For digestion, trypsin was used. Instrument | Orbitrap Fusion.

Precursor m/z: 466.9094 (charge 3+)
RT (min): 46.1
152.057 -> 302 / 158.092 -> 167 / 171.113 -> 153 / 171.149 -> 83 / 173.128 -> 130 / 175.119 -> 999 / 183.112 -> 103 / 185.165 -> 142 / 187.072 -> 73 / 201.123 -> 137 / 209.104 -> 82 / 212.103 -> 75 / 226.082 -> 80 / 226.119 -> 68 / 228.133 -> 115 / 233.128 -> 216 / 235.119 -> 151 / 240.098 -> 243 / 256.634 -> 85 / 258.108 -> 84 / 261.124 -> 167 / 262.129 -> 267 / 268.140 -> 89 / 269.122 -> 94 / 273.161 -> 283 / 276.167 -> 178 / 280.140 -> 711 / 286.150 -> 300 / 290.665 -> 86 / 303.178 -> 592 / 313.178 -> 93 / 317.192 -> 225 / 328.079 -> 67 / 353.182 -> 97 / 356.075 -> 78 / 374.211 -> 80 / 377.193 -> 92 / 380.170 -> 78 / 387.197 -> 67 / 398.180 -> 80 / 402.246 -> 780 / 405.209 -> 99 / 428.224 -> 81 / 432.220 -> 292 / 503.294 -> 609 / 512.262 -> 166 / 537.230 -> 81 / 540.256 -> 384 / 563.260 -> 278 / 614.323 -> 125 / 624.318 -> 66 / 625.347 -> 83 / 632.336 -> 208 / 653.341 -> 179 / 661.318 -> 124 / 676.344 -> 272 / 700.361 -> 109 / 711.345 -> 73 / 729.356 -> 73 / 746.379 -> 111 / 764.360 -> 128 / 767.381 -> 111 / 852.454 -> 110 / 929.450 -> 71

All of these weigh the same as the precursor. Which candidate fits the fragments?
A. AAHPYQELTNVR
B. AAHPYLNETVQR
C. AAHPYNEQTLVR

Answer: B
Matched ions (b and y): 5 for A, 11 for B and 5 for C.

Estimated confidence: 0.99
Matched peaks:
175.12  y1
303.18  y2
402.25  y3
503.29  y4
632.34  y5
746.38  y6
280.14  b3
377.19  b4
540.26  b5
653.34  b6
767.38  b7
158.09  y1-NH3
286.15  y2-NH3
614.32  y5-H2O
729.36  y6-NH3
262.13  b3-H2O
512.26  a5
625.35  a6
173.13  internal TV-CO
183.11  internal TV-H2O
201.12  internal TV
209.10  internal AH
228.13  internal LN
233.13  internal PY-CO
235.12  internal HP
261.12  internal PY
398.18  internal HPY